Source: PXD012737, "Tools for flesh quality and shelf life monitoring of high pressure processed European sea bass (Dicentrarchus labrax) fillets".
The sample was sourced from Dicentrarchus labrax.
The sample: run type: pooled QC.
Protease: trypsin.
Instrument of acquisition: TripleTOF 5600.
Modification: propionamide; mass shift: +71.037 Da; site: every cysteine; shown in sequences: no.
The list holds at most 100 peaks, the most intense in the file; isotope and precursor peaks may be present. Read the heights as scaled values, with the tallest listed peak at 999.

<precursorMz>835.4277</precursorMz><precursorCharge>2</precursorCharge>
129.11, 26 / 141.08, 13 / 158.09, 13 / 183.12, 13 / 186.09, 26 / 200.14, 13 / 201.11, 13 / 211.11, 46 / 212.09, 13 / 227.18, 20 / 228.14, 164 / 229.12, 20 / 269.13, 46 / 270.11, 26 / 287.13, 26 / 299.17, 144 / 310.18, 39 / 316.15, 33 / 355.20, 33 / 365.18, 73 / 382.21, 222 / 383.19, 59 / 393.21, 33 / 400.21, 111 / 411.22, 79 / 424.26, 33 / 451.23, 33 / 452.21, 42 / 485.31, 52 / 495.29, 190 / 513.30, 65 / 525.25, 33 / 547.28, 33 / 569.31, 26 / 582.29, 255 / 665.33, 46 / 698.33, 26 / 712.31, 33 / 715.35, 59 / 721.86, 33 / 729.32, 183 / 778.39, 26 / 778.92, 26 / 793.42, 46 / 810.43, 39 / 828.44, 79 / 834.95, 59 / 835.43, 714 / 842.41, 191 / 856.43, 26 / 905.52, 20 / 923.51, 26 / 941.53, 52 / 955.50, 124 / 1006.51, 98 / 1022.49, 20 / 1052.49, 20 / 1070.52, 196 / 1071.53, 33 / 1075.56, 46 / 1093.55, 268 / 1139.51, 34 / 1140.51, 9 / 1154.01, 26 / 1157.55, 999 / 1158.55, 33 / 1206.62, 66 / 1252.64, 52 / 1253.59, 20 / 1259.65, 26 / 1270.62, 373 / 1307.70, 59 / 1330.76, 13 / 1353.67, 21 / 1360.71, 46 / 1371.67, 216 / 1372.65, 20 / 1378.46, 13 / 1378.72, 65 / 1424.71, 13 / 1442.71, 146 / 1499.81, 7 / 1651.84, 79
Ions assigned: 1157.55 y10, 835.43 prec 2+, 1270.62 y11, 1093.55 y10-CH4SO, 582.29 y5, 382.21 b4-H2O, 1371.67 y12, 1070.52 y9, 842.41 y7, 495.29 b5-H2O, 729.32 y6, 228.14 b2, 1442.71 y13, 299.17 b3, 955.50 y8, 400.21 b4, 411.22 y3, 828.44 b8, 513.30 b5, 1378.72 y13-CH4SO, 383.19 b4-NH3, 715.35 b7, 941.53 b9, 1252.64 y11-H2O, 211.11 b2-NH3, 310.18 y2, 810.43 b8-H2O, 712.31 y6-NH3, 393.21 y3-H2O, 721.86 y13 2+, 1071.53 y9 13C, 1158.55 y10 13C, 186.09 int NA, 698.33 b7-NH3, 1259.65 b12, 923.51 b9-H2O, 1353.67 y12-H2O, 227.18 int LI, 1052.49 y9-H2O, 1253.59 y11-NH3, 200.14 a2, 1424.71 y13-H2O
Ranking:
1. LNATISDLIM[Oxidation]GNTYK - high
Mods: oxidation on M10
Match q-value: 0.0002
Observed mass: 1668.841 Da